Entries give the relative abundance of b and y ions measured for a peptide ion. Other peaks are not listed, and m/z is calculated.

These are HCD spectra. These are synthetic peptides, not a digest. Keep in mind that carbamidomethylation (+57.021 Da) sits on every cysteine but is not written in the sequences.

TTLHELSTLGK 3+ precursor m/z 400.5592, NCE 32
• 147.11 → 34 [y1]
• 203.10 → 13 [b2]
• 204.13 → 94 [y2]
• 317.22 → 38 [y3]
• 418.27 → 21 [y4]
• 442.75 → 100 [y8(2+)]
• 453.25 → 10 [b4]
• 499.29 → 10 [y9(2+)]
• 505.30 → 37 [y5]
• 549.81 → 7 [y10(2+)]
• 582.29 → 11 [b5]
• 618.38 → 29 [y6]
• 695.37 → 3 [b6]
• 747.42 → 48 [y7]
• 884.48 → 16 [y8]

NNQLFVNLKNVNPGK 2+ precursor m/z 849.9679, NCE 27
• 147.11 → 5 [y1]
• 204.13 → 4 [y2]
• 229.09 → 18 [b2]
• 301.19 → 100 [y3]
• 357.15 → 61 [b3]
• 415.23 → 31 [y4]
• 470.24 → 39 [b4]
• 514.30 → 4 [y5]
• 615.35 → 4 [y11(2+)]
• 617.30 → 18 [b5]
• 628.34 → 18 [y6]
• 671.90 → 5 [y12(2+)]
• 699.88 → 2 [b12(2+)]
• 716.37 → 9 [b6]
• 735.92 → 21 [y13(2+)]
• 756.44 → 14 [y7]
• 792.95 → 9 [y14(2+)]
• 830.42 → 2 [b7]
• 869.52 → 12 [y8]
• 943.50 → 10 [b8]
• 983.56 → 43 [y9]
• 1071.59 → 2 [b9]
• 1082.63 → 39 [y10]
• 1185.64 → 4 [b10]
• 1229.70 → 55 [y11]
• 1284.71 → 13 [b11]
• 1342.78 → 21 [y12]
• 1398.75 → 33 [b12]
• 1470.84 → 2 [y13]

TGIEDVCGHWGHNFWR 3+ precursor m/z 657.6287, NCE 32
• 159.08 → 31 [b2]
• 175.12 → 26 [y1]
• 272.16 → 19 [b3]
• 361.20 → 10 [y2]
• 380.19 → 4 [y5(2+)]
• 401.20 → 8 [b4]
• 408.70 → 2 [y6(2+)]
• 501.74 → 4 [y7(2+)]
• 508.27 → 12 [y3]
• 516.23 → 4 [b5]
• 570.27 → 25 [y8(2+)]
• 598.78 → 25 [y9(2+)]
• 622.31 → 23 [y4]
• 678.79 → 51 [y10(2+)]
• 728.33 → 50 [y11(2+)]
• 759.37 → 17 [y5]
• 785.84 → 67 [y12(2+)]
• 816.39 → 73 [y6]
• 832.35 → 3 [b8]
• 850.36 → 100 [y13(2+)]
• 906.90 → 15 [y14(2+)]
• 935.42 → 20 [y15(2+)]
• 1002.47 → 57 [y7]
• 1139.53 → 11 [y8]
• 1196.55 → 17 [y9]
• 1356.58 → 9 [y10]

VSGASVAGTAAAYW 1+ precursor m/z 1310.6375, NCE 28
• 205.10 → 17 [y1]
• 244.13 → 12 [b3]
• 315.17 → 38 [b4]
• 368.16 → 50 [y2]
• 402.20 → 64 [b5]
• 501.27 → 62 [b6]
• 510.23 → 14 [y4]
• 572.30 → 58 [b7]
• 629.33 → 58 [b8]
• 730.37 → 28 [b9]
• 801.41 → 75 [b10]
• 810.38 → 36 [y8]
• 872.45 → 100 [b11]
• 943.48 → 73 [b12]
• 1106.55 → 33 [b13]

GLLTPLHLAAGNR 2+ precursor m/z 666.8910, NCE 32
• 171.11 → 14 [b2]
• 175.12 → 5 [y1]
• 284.20 → 26 [b3]
• 346.18 → 3 [y3]
• 369.70 → 23 [y7(2+)]
• 385.24 → 16 [b4]
• 417.22 → 6 [y4]
• 426.25 → 3 [y8(2+)]
• 474.77 → 41 [y9(2+)]
• 482.30 → 1 [b5]
• 488.26 → 21 [y5]
• 525.30 → 22 [y10(2+)]
• 581.84 → 5 [y11(2+)]
• 601.34 → 23 [y6]
• 732.44 → 2 [b7]
• 738.40 → 24 [y7]
• 845.52 → 2 [b8]
• 851.48 → 9 [y8]
• 948.54 → 100 [y9]
• 1049.59 → 19 [y10]
• 1162.67 → 5 [y11]

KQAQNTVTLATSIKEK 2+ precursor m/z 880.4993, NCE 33
• 257.16 → 36 [b2]
• 276.16 → 50 [y2]
• 328.20 → 32 [b3]
• 404.25 → 95 [y3]
• 517.33 → 27 [y4]
• 604.37 → 27 [y5]
• 705.41 → 45 [y6]
• 770.42 → 36 [b7]
• 776.45 → 68 [y7]
• 807.45 → 68 [b15(2+)]
• 816.45 → 27 [y15(2+)]
• 871.46 → 50 [b8]
• 889.54 → 32 [y8]
• 984.55 → 36 [b9]
• 990.58 → 100 [y9]
• 1055.58 → 27 [b10]
• 1089.65 → 45 [y10]
• 1190.70 → 23 [y11]
• 1304.74 → 32 [y12]
• 1503.84 → 32 [y14]